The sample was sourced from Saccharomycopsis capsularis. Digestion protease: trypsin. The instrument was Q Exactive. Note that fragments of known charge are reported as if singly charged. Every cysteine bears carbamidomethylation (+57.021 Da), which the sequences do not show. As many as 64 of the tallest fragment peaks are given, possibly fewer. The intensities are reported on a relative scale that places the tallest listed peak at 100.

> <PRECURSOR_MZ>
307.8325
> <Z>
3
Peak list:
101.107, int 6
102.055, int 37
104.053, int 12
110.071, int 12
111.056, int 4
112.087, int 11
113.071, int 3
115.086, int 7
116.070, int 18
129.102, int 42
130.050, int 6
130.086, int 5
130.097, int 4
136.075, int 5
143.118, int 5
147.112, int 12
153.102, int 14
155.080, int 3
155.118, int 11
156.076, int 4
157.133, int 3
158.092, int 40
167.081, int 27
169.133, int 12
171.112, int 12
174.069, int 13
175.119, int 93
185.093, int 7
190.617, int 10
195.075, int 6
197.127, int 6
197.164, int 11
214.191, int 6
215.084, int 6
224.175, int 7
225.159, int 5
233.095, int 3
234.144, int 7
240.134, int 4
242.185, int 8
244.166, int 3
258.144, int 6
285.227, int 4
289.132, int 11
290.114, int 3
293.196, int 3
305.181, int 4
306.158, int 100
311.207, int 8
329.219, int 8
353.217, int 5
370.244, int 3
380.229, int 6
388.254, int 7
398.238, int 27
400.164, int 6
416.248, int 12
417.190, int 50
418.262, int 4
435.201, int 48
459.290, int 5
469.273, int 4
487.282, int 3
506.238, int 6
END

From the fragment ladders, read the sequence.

Neutral precursor mass: 920.476 Da, from m/z 307.8325 at charge 3+.

The y ladder begins at 19.018 (water plus a proton) and is read from the C-terminus:
y1 175.119: +156.101 = R
y2 306.158: +131.039 = M
y3 435.201: +129.043 = E
y4 506.238: +71.037 = A
What is left from the last y ion to MH+: 415.24 = a gap of unknown composition

We read the b series from the N-terminus, starting from a proton (1.007):
b2 242.185: +241.178 = maybe K + L/I; order not shown
b3 329.219: +87.034 = S
b4 416.248: +87.029 = S
b5 487.282: +71.034 = A
The whole peptide (MH+ - H2O) lies 416.19 above the last b ion, matching a gap of unknown composition

Combined: <241.178>SSAEMR. These steps give only the mass of each gap.

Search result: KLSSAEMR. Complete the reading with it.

KL accounts for the 241.178 gap (calc. 241.179).
Calculated mass 920.475 Da; observed 920.476 Da.

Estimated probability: 99%
Marked peaks: [(101.107, "a1"), (102.055, "imm E"), (104.053, "imm M"), (112.087, "imm R-NH3"), (158.092, "y1-NH3"), (175.119, "y1"), (214.191, "a2"), (224.175, "b2-H2O"), (225.159, "b2-NH3"), (242.185, "b2"), (289.132, "y2-NH3"), (306.158, "y2"), (311.207, "b3-H2O"), (329.219, "b3"), (388.254, "a4"), (398.238, "b4-H2O"), (416.248, "b4"), (417.190, "y3-H2O"), (435.201, "y3"), (459.290, "a5"), (469.273, "b5-H2O"), (487.282, "b5"), (506.238, "y4")]